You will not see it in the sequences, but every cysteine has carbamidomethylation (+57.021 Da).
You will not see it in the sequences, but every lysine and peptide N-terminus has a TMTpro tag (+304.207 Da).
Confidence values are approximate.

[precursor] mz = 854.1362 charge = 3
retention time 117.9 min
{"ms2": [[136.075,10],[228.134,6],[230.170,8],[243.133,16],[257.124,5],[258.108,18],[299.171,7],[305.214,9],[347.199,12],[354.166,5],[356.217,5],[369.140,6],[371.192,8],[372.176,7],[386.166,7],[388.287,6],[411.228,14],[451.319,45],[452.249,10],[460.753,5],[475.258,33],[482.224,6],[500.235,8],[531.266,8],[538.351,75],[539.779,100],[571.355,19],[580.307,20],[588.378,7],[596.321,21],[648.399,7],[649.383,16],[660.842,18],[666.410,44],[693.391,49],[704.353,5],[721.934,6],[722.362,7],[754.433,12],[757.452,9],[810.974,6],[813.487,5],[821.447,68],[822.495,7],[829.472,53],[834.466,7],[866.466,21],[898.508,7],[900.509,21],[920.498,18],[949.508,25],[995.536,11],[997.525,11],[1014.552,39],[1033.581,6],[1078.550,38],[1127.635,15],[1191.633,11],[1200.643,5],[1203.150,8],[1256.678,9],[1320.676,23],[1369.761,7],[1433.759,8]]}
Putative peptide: M(+15.99)QLQQELELLNAYQSK - 0.99
Chemical formula: C100[13C]14H188N24[15N]4O35S | Monoisotopic mass: 2559.3864 Da | Mass error: +0.2 ppm | Explained intensity: 64% | Bonds covered: 15 of 15 | From protein: Serine/threonine-protein kinase TAO1 (TAOK1, Q7L7X3) | Location: 803-818
Ion assignments: {"imm Y": 136.075, "int(LN)": 228.134, "int(EL)": 243.133, "int(QQ)": 257.124, "int(QE)": 258.108, "int(LNA)": 299.171, "cleaved tag": 305.214, "int(ELE-H2O)": 354.166, "int(LEL)": 356.217, "int(QEL)": 371.192, "int(ELE)": 372.176, "int(QQE)": 386.166, "y1": 451.319, "b1": 452.249, "int(QELE)": 500.235, "y2": 538.351, "b2": 580.307, "y3-H2O": 648.399, "y3-NH3": 649.383, "y3": 666.410, "b3": 693.391, "b4-CH4SO": 757.452, "b4": 821.447, "y4": 829.472, "y5": 900.509, "b5": 949.508, "y6-NH3": 997.525, "y6": 1014.552, "b6": 1078.550, "y7": 1127.635, "b7": 1191.633, "b8-CH4SO": 1256.678, "b8": 1320.676, "y9": 1369.761, "b9": 1433.759}

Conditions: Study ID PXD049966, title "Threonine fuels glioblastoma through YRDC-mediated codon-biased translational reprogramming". Sample from Homo sapiens. The study asks how threonine and the tRNA t6A-modifying enzyme YRDC support elevated translation in glioblastoma stem cells. Proteomes of patient-derived glioblastoma stem cells grown in control or threonine-altered medium were compared using multiplexed TMTpro labelling. The sample: strain: GSC456; material: glioblastoma stem cells; health: glioblastoma; fraction: 04. Enzyme: trypsin. Instrument used: Orbitrap Fusion Lumos. Fragmentation used: HCD.